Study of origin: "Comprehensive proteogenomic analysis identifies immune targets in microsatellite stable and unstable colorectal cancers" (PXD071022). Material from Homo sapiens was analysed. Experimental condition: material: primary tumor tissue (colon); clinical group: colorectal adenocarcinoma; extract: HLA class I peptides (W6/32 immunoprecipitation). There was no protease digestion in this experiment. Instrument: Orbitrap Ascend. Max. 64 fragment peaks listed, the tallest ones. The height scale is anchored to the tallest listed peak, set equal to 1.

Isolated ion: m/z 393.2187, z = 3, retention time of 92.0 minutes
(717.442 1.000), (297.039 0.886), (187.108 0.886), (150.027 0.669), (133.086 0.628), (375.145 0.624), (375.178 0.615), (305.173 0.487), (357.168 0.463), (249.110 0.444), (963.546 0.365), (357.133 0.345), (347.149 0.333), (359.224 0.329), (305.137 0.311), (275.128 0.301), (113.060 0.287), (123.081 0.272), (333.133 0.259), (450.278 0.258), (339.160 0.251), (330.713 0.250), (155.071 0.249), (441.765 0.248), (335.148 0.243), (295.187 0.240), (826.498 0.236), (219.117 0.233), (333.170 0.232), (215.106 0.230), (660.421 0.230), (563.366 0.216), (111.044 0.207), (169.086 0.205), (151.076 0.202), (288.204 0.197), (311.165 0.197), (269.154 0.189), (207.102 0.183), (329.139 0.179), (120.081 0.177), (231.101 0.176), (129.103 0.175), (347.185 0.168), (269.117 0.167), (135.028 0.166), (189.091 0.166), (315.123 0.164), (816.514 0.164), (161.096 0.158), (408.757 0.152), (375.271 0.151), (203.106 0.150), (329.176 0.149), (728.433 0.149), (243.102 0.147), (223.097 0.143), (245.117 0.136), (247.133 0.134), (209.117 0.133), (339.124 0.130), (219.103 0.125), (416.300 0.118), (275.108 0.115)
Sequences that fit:
1. DVM(ox)VGPFKLR, 0.99
Molecular formula: C53H88N14O14S
Cleavages seen: 7 of 9
Source protein: PALM2-AKAP2 fusion protein (PALM2AKAP2, Q9Y2D5)
Protein positions: 934-943
Observed mass: 1176.634 Da
Peaks accounted for: 717.442 = y6, 187.108 = a2, 963.546 = y8, 359.224 = y6²⁺, 330.713 = y5²⁺, 215.106 = b2, 660.421 = y5, 563.366 = y4, 288.204 = y2, 120.081 = immonium F, 816.514 = y7, 408.757 = y7²⁺, 416.300 = y3